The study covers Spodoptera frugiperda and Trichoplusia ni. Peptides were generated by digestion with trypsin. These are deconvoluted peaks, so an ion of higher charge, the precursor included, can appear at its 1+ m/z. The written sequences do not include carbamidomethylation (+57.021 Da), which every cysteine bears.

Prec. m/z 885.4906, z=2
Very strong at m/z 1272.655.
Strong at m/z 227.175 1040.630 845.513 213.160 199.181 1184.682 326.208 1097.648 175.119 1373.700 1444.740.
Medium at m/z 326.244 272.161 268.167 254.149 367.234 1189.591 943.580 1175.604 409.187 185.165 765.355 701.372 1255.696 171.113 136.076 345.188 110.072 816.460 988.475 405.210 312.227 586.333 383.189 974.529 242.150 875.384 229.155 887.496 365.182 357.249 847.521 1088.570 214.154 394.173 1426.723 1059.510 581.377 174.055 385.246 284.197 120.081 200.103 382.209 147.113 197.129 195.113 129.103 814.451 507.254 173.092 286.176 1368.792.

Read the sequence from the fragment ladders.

Converting the precursor at m/z 885.4906 (2+) to neutral mass gives 1768.967 Da.

y series from the C-terminal end, starting value H2O + H+ (19.018):
y1 175.119: +156.101 = R
y3 405.210: +230.091 = maybe E + T, or M + V; order not shown
y? 816.460: +411.250 = unidentified residues
y? 887.496: +71.036 = A
y? 974.529: +87.033 = S
y? 1088.570: +114.041 = N
y? 1175.604: +87.034 = S
y? 1272.655: +97.051 = P
y? 1373.700: +101.045 = T
y? 1444.740: +71.040 = A
Remaining mass between the last y ion and MH+: 325.23 = unidentified residues

Reading the b ions from the N-terminus, with a proton (1.007) as the start:
b2 227.175: +226.168 = tentatively L/I + L/I
b3 326.244: +99.069 = V

That gives <gap 226.168>VATPSNSA<gap 411.250><gap 230.091>R; these steps do not settle the rest.

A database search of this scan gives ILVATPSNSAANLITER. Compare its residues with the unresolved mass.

226.168: IL, 226.168 by calculation
411.250: ANLI, 411.248 by calculation
230.091: TE, 230.090 by calculation
Calculated mass 1768.968 Da; observed 1768.967 Da.

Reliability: 0.99
Annotation: 175.12 [y1]; 199.18 [a2]; 227.18 [b2]; 254.15 [internal VAT-H2O]; 272.16 [internal VAT]; 284.20 [internal LVA]; 326.24 [b3]; 385.25 [internal LVAT]; 405.21 [y3]; 816.46 [y7]; 887.50 [y8]; 974.53 [y9]; 1088.57 [y10]; 1175.60 [y11]; 1272.66 [y12]; 1373.70 [y13]; 1426.72 [y14-H2O]; 1444.74 [y14]